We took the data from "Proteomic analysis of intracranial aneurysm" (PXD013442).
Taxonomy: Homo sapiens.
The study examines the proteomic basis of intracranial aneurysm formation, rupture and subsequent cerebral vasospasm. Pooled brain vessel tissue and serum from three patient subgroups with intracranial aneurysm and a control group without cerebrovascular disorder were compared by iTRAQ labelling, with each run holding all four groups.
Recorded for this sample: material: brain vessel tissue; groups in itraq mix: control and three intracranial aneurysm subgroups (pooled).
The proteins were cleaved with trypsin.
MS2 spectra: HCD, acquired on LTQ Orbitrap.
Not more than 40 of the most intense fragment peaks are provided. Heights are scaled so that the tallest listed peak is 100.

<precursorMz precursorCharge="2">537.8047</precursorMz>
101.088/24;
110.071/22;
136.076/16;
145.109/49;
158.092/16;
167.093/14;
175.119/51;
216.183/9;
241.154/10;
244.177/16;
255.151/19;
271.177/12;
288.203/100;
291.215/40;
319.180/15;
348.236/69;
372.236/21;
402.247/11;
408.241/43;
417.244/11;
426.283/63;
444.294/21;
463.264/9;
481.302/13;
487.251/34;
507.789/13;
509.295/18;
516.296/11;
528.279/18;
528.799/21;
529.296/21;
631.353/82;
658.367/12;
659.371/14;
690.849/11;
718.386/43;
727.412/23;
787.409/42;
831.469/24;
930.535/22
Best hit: (+144.10)-DRIEEIR - 0.99
Modified residues: an iTRAQ 4-plex tag on the N-terminus | Theoretical neutral mass: 1073.5951 Da | Backbone bonds with an ion: 5 of 6
Annotated peaks:
175.119  y1 +R
288.203  y2 +I
417.244  y3 +E
659.371  y5 +IE
408.241  y6++ +R
658.367  b4
787.409  b5 +E
158.092  y1-NH3
271.177  y2-NH3
528.279  y4-H2O
528.799  p-H2O++
529.296  p-NH3++
145.109  intact tag